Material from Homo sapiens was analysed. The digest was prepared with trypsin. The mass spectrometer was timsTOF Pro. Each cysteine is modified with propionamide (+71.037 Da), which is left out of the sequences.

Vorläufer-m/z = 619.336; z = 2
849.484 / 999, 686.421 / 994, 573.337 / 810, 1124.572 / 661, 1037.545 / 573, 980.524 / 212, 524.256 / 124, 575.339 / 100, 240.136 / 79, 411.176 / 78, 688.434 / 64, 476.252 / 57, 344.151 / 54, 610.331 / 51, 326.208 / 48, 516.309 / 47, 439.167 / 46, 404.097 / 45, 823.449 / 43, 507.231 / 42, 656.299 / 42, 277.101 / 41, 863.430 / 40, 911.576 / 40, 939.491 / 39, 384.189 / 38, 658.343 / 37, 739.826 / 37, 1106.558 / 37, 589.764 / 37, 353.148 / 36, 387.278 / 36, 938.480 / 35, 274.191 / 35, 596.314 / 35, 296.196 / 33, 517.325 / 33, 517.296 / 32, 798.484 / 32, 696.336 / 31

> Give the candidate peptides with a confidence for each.
ISGMYLGEIVR, near certain, 99%

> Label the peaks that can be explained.
y2 +VR: 274.191
y3 +I: 387.278
y4 +E: 516.309
y5 +G: 573.337
y6 +L: 686.421
y7 +Y: 849.484
y8 +M: 980.524
y9 +G: 1037.545
y10 +S: 1124.572
y10-H2O: 1106.558
b3-H2O: 240.136
precursor-H2O(2+): 610.331
int(SGMY): 439.167

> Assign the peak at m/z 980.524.
That peak, m/z 980.524, is y8: the last 8 residues (MYLGEIVR), charge 1+.